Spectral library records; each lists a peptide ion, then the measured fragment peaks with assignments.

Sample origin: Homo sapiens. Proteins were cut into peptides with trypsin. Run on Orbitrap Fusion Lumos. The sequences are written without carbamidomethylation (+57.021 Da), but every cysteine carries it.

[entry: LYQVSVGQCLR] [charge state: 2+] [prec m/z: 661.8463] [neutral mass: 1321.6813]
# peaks
129.1015=4
136.0751=26 = Y immonium
147.1120=3
149.0736=4
159.1120=2
169.1327=3
175.1183=10 = y1+
181.0963=3
182.1280=3
183.1122=4
200.1386=9 = internal QV-CO
212.1021=5
228.1333=5 = internal QV
234.1448=2
243.0791=3
244.1654=2
249.1592=36 = a2+
260.1055=4
277.1541=17 = b2+
282.1809=2
288.2031=2 = y2+
292.1287=17 = internal YQ
297.1542=3 = internal QVS-H2O
306.1187=3
315.1655=2 = internal QVS
378.2154=2
379.1976=2
391.2004=4
405.2127=29 = b3+
419.2004=2
431.2059=3 = y3-NH3+
448.2323=6 = y3+
504.2824=3 = b4+
506.2688=3
514.7681=15 = y9-H2O++
531.7576=4
573.3030=2 = b5-H2O+
576.2915=6 = y4+
616.2844=3 = y5-NH3+
633.3126=54 = y5+
644.3022=3
711.3104=2
712.3152=3
732.3809=24 = y6+
750.3609=2
768.3854=2
776.4072=4
802.3890=4 = y7-NH3+
804.4670=2
819.4122=100 = y7+
900.4750=2 = y8-H2O+
908.4369=2
918.4801=66 = y8+
965.4503=3
980.4716=3
1004.5138=2
1011.5383=7
1028.5200=2 = y9-H2O+
1029.5107=11 = y9-NH3+
1046.5371=36 = y9+
1061.5043=4
1062.5078=16
1123.5583=2
1209.5966=4 = y10+
$$$$
Probability correct: 99%